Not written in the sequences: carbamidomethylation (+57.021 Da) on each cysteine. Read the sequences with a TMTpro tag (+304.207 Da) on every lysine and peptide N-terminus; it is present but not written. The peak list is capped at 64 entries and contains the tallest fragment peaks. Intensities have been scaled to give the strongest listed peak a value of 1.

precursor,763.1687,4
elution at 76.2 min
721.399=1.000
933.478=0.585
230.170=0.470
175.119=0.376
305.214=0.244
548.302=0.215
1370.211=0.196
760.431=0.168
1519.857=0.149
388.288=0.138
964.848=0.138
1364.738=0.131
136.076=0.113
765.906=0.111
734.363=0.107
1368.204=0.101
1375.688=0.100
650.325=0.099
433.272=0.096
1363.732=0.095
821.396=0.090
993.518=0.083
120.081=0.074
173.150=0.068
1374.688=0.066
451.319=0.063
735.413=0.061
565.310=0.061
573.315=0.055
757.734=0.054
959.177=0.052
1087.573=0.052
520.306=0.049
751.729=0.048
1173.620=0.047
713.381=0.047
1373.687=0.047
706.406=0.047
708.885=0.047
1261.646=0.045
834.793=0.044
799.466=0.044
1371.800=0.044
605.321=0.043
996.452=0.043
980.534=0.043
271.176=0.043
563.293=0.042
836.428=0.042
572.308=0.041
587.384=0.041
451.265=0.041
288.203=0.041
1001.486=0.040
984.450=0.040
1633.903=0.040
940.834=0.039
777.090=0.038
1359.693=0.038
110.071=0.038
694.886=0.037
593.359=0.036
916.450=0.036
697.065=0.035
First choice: QDGESYKNPGKPDGVNYIR
Posterior probability: 0.99
Lower-ranked matches: nothing close
Modifications: only the fixed ones
Calculated mass: 3048.6450 Da
Error: +0.2 ppm
Intensity explained: 59%
Bond coverage: 15 of 18
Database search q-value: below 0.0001
Protein: Junctional adhesion molecule C (JAM3, Q9BX67)
Residues: 277-295
Order taken from the database: P9-K11, G14-V15
Matched peaks:
m/z 175.119: y(1)
m/z 288.203: y(2)
m/z 451.265: y(3)
m/z 565.310: y(4)
m/z 721.399: y(6)
m/z 836.428: y(7)
m/z 933.478: y(8)
m/z 1519.857: y(11)
m/z 760.431: y(11)++
m/z 1633.903: y(12)
m/z 834.793: y(17)+++
m/z 433.272: b(1)
m/z 548.302: b(2)
m/z 605.321: b(3)
m/z 734.363: b(4)
m/z 821.396: b(5)
m/z 984.450: b(6)
m/z 708.885: b(7)++
m/z 765.906: b(8)++
m/z 777.090: b(13)+++
m/z 959.177: b(18)+++
m/z 271.176: y(2)-NH3
m/z 916.450: y(8)-NH3
m/z 520.306: a(2)
m/z 587.384: internal-PGK
m/z 799.466: internal-PGKPD
m/z 136.076: imm Y
m/z 305.214: tag ion

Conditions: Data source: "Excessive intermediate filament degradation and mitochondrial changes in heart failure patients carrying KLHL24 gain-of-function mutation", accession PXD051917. Organism: Homo sapiens. Protease used: trypsin. Acquisition details: instrument Orbitrap Exploris 480, fragmentation HCD.